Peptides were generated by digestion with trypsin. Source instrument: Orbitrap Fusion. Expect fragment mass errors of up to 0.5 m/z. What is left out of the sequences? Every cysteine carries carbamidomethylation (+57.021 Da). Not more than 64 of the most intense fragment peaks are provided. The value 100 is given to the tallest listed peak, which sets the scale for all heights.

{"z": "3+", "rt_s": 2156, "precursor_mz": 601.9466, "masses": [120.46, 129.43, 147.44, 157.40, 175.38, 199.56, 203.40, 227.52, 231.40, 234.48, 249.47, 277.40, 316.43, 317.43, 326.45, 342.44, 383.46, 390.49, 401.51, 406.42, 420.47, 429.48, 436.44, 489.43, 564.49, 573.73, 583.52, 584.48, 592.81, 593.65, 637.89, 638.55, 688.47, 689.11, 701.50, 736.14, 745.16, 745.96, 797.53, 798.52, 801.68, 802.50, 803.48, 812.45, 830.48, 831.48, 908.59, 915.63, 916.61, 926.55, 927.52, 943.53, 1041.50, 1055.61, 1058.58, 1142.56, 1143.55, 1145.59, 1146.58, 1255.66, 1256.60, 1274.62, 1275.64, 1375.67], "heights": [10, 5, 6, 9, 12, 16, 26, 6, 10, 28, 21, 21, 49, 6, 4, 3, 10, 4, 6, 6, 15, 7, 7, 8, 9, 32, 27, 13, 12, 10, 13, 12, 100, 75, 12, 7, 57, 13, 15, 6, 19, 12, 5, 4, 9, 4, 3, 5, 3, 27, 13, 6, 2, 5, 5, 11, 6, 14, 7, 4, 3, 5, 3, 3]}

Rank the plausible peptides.
SDLITESDLEHQSDSK
Match confidence: 99%

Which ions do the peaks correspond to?
m/z 129.43: y1-H2O
m/z 147.44: y1
m/z 175.38: y3++ or a2
m/z 203.40: b2
m/z 234.48: y2
m/z 316.43: b3
m/z 401.51: a4
m/z 429.48: b4
m/z 436.44: y4
m/z 564.49: y5
m/z 573.73: y10++
m/z 637.89: y11++
m/z 688.47: y12++
m/z 701.50: y6
m/z 736.14: y13-H2O++
m/z 745.16: y13++
m/z 801.68: y14++
m/z 812.45: y7-H2O
m/z 830.48: y7
m/z 831.48: y7 isotope
m/z 926.55: y8-NH3
m/z 927.52: y8-NH3 isotope
m/z 943.53: y8
m/z 1058.58: y9
m/z 1145.59: y10
m/z 1146.58: y10 isotope
m/z 1274.62: y11
m/z 1275.64: y11 isotope
m/z 1375.67: y12

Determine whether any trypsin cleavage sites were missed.
None were missed.

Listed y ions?
y1, y2, y4, y5, y6, y7, y8, y9, y10, y11, y12, y13 and y14.

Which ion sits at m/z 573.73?
The peak at m/z 573.73 is the ion y10++, which here means the last 10 residues (SDLEHQSDSK), charge 2+.

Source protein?
Uncharacterized protein At5g49945 (At5g49945, Q94CC0), residues 74 to 89 (other genes whose proteins hold it: 1).